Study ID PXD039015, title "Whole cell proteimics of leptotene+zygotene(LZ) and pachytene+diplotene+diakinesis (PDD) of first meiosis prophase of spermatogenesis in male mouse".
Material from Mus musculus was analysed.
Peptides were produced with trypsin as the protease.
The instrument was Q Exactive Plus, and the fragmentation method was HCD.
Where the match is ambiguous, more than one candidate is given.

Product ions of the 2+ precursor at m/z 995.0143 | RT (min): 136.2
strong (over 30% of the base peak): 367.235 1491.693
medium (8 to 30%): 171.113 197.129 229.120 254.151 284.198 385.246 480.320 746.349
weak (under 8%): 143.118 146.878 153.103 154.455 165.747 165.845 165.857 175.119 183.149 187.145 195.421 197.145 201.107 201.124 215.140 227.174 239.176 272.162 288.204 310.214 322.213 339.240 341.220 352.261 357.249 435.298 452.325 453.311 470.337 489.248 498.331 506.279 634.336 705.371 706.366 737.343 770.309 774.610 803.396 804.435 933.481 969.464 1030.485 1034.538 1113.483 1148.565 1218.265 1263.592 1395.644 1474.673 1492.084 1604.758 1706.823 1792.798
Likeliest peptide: GLLTIPMDNTEVAQW[Dioxidation]LR
ID confidence: probable
Modifications: dioxidation on W15
Precursor error: +5.2 ppm
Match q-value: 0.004
Protein match: Golgi-specific brefeldin A-resistance guanine nucleotide exchange factor 1 (Gbf1, Q6DFZ1)
Location: 725-741
Protein's organism: Mus musculus
Order taken from the database: G1-L2, P6-M7
Fragment ions: 1491.693 = y12; 367.235 = b4-H2O; 385.246 = b4; 480.320 = b5-H2O; 284.198 = b3; 746.349 = y12++; 197.129 = internal LT-H2O; 171.113 = b2; 229.120 = internal EV; 1263.592 = y10; 201.124 = internal EV-CO; 705.371 = y5; 1148.565 = y9; 215.140 = internal LT; 489.248 = y3-NH3; 1474.673 = y12-NH3; 933.481 = y7; 175.119 = y1; 737.343 = y12-H2O++; 187.145 = internal LT-CO; 470.337 = a5; 506.279 = y3; 1604.758 = y13; 634.336 = y4; 288.204 = y2; 153.103 = b2-H2O; 357.249 = a4; 498.331 = b5; 804.435 = y6; 1034.538 = y8; 227.174 = internal LL; 143.118 = a2